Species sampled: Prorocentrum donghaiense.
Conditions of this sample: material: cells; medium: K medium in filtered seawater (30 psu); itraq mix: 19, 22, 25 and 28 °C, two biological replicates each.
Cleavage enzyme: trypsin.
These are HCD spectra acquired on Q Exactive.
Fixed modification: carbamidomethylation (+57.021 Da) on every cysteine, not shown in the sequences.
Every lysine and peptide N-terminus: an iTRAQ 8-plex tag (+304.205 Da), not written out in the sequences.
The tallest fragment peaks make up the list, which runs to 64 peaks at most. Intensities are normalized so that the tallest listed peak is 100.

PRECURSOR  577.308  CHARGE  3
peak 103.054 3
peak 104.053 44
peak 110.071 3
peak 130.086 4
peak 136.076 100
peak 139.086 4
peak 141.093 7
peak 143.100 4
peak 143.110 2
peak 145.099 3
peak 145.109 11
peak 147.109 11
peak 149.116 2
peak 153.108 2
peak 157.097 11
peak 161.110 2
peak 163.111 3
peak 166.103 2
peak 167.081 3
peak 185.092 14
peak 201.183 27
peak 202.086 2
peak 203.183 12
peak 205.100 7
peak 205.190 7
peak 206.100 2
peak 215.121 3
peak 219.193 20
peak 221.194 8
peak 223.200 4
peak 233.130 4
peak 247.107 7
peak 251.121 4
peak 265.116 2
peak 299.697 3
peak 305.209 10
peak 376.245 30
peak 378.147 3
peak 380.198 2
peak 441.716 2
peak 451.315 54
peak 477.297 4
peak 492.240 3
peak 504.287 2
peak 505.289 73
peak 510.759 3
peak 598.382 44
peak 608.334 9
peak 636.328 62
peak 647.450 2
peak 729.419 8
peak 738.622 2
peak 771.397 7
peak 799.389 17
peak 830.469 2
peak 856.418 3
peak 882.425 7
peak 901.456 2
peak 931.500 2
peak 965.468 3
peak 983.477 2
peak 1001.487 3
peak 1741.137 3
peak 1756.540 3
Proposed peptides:
- AEMYTTMFK - 0.99
Mods: only the fixed ones | Elemental formula: C64[13C]14H124N16[15N]2O21S2 | Calculated monoisotopic mass: 1728.9040 Da | Explained intensity: 68% | Source protein: Uncharacterized protein (PCOR1329_LOCUS47533, A0ABN9UD79) | Position in protein: 57-65 | Observed mass: 1728.902 Da | Order not fixed by the main ion series: none
Peak identities:
ion	m/z
Imm-M	104.05
Imm-Y	136.08
int. YT-H2O	247.11
int. YT	265.12
y2++	299.70
cleaved tag	305.21
b1	376.25
y1	451.32
a2	477.30
b2	505.29
y2	598.38
a3	608.33
b3	636.33
y3	729.42
a4	771.40
b4	799.39
y4	830.47
b5-H2O	882.43
b6-H2O	983.48
b6	1001.49